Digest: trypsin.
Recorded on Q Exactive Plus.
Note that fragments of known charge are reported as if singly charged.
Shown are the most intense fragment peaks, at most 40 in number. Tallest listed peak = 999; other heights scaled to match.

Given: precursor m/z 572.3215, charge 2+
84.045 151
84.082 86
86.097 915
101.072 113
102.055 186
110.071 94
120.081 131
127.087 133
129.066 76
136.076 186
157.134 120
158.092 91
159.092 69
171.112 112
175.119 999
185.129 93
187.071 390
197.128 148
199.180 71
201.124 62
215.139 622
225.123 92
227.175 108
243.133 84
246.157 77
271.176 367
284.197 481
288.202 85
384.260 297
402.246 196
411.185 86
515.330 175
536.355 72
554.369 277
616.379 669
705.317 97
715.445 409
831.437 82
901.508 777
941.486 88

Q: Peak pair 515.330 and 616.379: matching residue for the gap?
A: A difference of 101.049 is observed; it matches threonine (T), residue mass 101.048.

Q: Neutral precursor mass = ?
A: The neutral mass is 1142.628 Da, from (m/z − 1.00728) × 2.

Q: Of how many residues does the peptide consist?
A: Number of residues: 11.

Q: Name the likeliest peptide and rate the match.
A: {"EIGEVTLGAVR": "almost certain, 99%"}

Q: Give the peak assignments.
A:
* 175.119 = y_1
* 86.097 = imm(L/I)
* 901.508 = y_9
* 616.379 = y_6
* 215.139 = a_2
* 715.445 = y_7
* 187.071 = GE internal
* 402.246 = y_4
* 102.055 = a_1
* 515.330 = y_5
* 84.045 = imm(E-18)
* 101.072 = GA-28 internal
* 171.112 = IG internal
* 225.123 = b_2-18
* 158.092 = y_1-17
* 411.185 = b_4-18
* 243.133 = b_2
* 129.066 = GA internal
* 201.124 = VT internal

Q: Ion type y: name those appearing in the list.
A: y1, y4, y5, y6, y7 and y9.

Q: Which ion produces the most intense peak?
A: The identity of the m/z 175.119 peak is y_1: the last residue (R), charge 1+.

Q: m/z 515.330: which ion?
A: The peak at m/z 515.330 belongs to y_5, i.e. the last 5 residues (LGAVR), charge 1+.